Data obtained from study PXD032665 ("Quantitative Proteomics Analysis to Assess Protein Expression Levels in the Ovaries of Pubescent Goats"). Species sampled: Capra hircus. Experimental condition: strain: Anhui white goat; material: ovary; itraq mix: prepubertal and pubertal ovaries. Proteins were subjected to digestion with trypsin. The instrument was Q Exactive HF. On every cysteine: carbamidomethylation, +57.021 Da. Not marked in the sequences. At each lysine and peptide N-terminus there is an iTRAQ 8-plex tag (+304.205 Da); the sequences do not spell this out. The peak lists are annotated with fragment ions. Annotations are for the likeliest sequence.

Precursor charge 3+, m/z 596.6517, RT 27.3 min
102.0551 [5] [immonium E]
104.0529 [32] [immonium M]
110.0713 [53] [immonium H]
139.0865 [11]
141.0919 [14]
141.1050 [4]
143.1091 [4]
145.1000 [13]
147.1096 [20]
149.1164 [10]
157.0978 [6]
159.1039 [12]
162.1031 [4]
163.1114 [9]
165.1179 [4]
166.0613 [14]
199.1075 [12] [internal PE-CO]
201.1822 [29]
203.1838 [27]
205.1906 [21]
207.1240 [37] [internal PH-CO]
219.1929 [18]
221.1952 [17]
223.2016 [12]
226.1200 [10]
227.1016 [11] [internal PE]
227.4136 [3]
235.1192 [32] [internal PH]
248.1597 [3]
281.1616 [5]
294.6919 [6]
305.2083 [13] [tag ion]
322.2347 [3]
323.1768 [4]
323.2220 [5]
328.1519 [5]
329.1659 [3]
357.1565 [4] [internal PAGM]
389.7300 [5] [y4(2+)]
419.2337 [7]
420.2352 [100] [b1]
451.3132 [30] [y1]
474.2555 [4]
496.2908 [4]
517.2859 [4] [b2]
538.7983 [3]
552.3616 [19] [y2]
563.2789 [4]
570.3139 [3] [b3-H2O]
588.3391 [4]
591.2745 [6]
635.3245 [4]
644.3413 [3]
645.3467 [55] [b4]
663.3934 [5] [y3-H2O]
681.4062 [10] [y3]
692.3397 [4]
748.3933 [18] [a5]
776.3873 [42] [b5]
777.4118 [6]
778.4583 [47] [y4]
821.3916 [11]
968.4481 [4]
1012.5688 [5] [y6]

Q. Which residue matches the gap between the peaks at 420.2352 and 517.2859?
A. Here the gap is 97.0507, a match for proline (P) with its residue mass of 97.0528.

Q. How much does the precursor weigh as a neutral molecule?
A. The expression (m/z − 1.00728) × 3 evaluates to 1786.933 Da.

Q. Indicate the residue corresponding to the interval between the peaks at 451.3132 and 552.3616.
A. The peaks are 101.0484 apart, matching threonine (T) with residue mass 101.0477.

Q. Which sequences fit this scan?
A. DPAGMPHPETK
Assignment confidence: very strong

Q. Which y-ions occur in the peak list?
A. y1, y2, y3, y4 and y6.

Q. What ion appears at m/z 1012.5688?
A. For m/z 1012.5688, the assignment is y6: the last 6 residues (PHPETK), charge 1+.

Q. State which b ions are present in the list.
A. b1, b2, b4 and b5.